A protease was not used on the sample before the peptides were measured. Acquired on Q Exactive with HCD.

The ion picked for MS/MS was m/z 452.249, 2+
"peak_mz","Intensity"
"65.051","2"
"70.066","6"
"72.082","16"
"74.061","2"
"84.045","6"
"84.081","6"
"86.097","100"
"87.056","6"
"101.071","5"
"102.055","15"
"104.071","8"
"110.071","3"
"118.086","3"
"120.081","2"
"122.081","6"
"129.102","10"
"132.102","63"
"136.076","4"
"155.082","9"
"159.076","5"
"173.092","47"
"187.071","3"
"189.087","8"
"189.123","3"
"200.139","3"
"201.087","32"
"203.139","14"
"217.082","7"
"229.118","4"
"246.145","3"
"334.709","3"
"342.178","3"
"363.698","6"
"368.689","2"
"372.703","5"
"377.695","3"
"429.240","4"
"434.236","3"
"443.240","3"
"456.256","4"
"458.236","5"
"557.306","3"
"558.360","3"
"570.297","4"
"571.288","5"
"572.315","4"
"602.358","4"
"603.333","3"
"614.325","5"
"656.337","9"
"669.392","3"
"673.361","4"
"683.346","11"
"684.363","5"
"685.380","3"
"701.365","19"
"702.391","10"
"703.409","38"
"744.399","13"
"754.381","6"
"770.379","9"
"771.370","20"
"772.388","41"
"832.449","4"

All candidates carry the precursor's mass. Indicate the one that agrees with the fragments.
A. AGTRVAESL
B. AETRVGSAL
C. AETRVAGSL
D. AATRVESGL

Option B, AETRVGSAL.

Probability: 99%
Fragment ions: 72.082: imm(V); 74.061: imm(T); 84.045: imm(E-H2O); 86.097: imm(L/I); 102.055: imm(E); 132.102: y1; 159.076: internal-SA; 173.092: a2; 201.087: b2; 203.139: y2; 342.178: b7-H2O(2+); 377.695: b8-H2O(2+); 443.240: parent-H2O(2+); 458.236: b4; 557.306: b5; 602.358: y6; 614.325: b6; 683.346: b7-H2O; 703.409: y7; 744.399: a8; 754.381: b8-H2O; 772.388: b8; 832.449: y8